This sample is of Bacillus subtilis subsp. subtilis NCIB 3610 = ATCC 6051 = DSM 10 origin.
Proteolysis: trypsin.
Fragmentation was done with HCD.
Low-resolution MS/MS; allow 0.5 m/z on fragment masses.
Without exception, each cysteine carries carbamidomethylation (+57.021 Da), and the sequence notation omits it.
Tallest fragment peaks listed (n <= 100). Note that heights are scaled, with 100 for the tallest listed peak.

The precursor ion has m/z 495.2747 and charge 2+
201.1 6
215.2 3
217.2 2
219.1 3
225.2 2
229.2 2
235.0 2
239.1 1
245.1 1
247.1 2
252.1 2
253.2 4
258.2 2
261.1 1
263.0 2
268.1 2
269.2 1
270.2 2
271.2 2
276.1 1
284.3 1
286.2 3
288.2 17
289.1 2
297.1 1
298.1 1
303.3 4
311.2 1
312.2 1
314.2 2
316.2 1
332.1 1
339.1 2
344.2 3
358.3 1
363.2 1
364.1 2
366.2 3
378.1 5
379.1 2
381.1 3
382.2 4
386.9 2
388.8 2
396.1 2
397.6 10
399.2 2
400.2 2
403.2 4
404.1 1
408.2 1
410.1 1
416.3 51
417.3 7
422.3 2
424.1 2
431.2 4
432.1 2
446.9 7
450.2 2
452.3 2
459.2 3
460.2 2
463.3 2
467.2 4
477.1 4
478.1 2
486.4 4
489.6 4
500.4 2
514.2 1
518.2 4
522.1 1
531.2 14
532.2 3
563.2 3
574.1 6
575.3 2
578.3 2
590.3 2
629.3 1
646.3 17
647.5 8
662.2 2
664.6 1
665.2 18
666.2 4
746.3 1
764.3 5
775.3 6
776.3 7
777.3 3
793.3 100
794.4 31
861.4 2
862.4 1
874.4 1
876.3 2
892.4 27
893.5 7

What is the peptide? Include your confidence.
PVFDDIRK (99%)

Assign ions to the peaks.
303.3: y2 +RK, 416.3: y3 +I, 531.2: y4 +D, 646.3: y5 +D, 793.3: y6 +F, 397.6: y6++, 892.4: y7 +V, 344.2: b3 +PVF, 459.2: b4 +D, 574.1: b5 +D, 399.2: y3-NH3, 775.3: y6-H2O, 776.3: y6-NH3, 417.3: y3 13C, 532.2: y4 13C, 575.3: b5 13C, 647.5: y5 13C, 777.3: y6-NH3 13C, 794.4: y6 13C, 893.5: y7 13C

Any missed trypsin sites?
1 missed: after R7.